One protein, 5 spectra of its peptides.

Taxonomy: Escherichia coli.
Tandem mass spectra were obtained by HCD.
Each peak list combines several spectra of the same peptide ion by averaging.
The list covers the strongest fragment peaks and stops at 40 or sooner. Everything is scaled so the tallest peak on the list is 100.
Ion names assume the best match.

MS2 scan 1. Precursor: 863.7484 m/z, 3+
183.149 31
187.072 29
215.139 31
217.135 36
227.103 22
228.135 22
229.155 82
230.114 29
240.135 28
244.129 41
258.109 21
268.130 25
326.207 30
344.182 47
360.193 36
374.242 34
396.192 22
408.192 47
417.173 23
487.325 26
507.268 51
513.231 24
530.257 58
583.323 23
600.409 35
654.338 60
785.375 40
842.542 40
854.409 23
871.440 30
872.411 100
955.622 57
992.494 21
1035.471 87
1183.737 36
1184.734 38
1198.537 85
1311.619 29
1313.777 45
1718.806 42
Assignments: {"y4": 507.268, "y5": 654.338, "y6": 785.375, "y7": 872.411, "y8": 1035.471, "y9": 1198.537, "y10": 1311.619, "y13": 1718.806, "b4": 417.173, "b5": 530.257, "b8": 871.440, "b5-17": 513.231, "b8-17": 854.409, "internal-NL": 228.135, "internal-PFY": 408.192}
Top hit: STNNLPMIPFYIYYSMFGFQR
Match confidence: 0.99

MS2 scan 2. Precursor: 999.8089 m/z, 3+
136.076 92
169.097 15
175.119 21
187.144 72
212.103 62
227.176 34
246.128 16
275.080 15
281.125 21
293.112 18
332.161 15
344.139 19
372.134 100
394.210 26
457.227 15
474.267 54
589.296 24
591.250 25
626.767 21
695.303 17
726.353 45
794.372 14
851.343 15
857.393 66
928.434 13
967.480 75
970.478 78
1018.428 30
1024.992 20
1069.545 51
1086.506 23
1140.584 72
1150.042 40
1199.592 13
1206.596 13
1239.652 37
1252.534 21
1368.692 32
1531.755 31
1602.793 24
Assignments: {"y1": 175.119, "y4": 474.267, "y5": 589.296, "y6": 726.353, "y7": 857.393, "y8": 970.478, "y9": 1069.545, "y10": 1140.584, "y11": 1239.652, "y12": 1368.692, "y13": 1531.755, "y14": 1602.793, "y17^2": 967.480, "y18^2": 1024.992, "y20^2": 1150.042, "y24^3": 928.434, "a2": 187.144, "internal-PA": 169.097, "internal-PN": 212.103, "internal-NC(+57.02)": 275.080, "internal-YE": 293.112, "internal-PAY": 332.161, "internal-PNC(+57.02)": 372.134, "internal-PAYAYE": 695.303, "immonium Y": 136.076}
Top hit: TIPNC(+57.02)ISYDPAYAYEVAVIMHDGLER
Match confidence: 0.99

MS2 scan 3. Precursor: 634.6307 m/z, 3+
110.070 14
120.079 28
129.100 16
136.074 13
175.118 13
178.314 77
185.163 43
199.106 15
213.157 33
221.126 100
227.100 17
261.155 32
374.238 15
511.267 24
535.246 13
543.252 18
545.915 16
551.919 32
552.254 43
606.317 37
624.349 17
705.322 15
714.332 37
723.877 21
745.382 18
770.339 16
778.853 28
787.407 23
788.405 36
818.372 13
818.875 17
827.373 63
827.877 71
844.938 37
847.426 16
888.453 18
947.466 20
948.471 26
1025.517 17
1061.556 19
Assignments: {"y1": 175.118, "y4": 511.267, "y5": 624.349, "y6": 787.407, "y7": 888.453, "y8": 1025.517, "y12^2": 714.332, "y13^2": 778.853, "y14^2": 827.373, "y14^3": 551.919, "y12-18^2": 705.322, "y13-17^2": 770.339, "y14-18^2": 818.372, "y14-17^2": 818.875, "a2": 221.126, "internal-PE-28": 199.106, "internal-PE": 227.100, "immonium H": 110.070, "immonium F": 120.079, "immonium Y": 136.074, "y14^3 M+1": 552.254, "y14^2 M+1": 827.877}
Top hit: TFPEGSEEHTYLHAQR
Match confidence: 0.99

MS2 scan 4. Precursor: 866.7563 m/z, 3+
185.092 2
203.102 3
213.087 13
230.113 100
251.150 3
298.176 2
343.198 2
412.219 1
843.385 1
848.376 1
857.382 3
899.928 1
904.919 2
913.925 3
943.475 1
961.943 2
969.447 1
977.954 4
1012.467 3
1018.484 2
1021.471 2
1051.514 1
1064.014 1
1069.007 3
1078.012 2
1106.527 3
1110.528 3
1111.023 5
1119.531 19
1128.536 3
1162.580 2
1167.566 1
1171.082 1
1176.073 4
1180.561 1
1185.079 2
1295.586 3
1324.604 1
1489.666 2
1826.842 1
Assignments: {"y2": 230.113, "y3": 343.198, "b2": 203.102, "b10": 1051.514, "b11": 1180.561, "b12": 1295.586, "b14": 1489.666, "b16^2": 857.382, "b17": 1826.842, "b17^2": 913.925, "b18^2": 977.954, "b19^2": 1021.471, "b20^2": 1078.012, "b21^2": 1128.536, "b22^2": 1185.079, "y2-17": 213.087, "b2-18": 185.092, "b3-18": 298.176, "b4-18": 412.219, "b16-18^2": 848.376, "b17-18^2": 904.919, "b18-17^2": 969.447, "b19-18^2": 1012.467, "b20-18^2": 1069.007, "b21-18^2": 1119.531, "b22-18^2": 1176.073, "internal-HI": 251.150}
Top hit: TTLNGEGLQHEDGHSHIQSLTIPN
Match confidence: 0.99

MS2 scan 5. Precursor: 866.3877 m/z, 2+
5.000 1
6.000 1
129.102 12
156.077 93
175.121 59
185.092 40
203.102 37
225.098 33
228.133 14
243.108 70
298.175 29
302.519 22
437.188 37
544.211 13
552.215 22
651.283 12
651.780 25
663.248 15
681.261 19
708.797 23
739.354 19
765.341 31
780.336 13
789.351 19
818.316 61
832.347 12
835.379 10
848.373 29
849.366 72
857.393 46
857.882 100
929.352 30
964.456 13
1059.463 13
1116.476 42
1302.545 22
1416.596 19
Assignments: {"y1": 156.077, "y2": 243.108, "y4": 437.188, "y5": 552.215, "y6": 681.261, "y7": 818.316, "y9": 1059.463, "y10": 1116.476, "y12": 1302.545, "y12^2": 651.780, "y13": 1416.596, "y13^2": 708.797, "y14^2": 765.341, "b2": 203.102, "y2-18": 225.098, "y6-18": 663.248, "y8-17": 929.352, "b2-18": 185.092, "b3-18": 298.175, "b15-17^2": 780.336, "parent-17^2": 857.882, "internal-LN": 228.133}
Top hit: TTLNGEGLQHEDGHSH
Match confidence: 0.99

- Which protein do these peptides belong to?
  Pyruvate dehydrogenase E1 component (aceE, P0AFG8).

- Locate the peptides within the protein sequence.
  TFPEGSEEHTYLHAQR (441-456), STNNLPMIPFYIYYSMFGFQR (587-607), TTLNGEGLQHEDGHSH (632-647), TTLNGEGLQHEDGHSHIQSLTIPN (632-655), TIPNCISYDPAYAYEVAVIMHDGLER (652-677).

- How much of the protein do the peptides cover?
  The coverage comes to 83 of 887 residues, or 9%.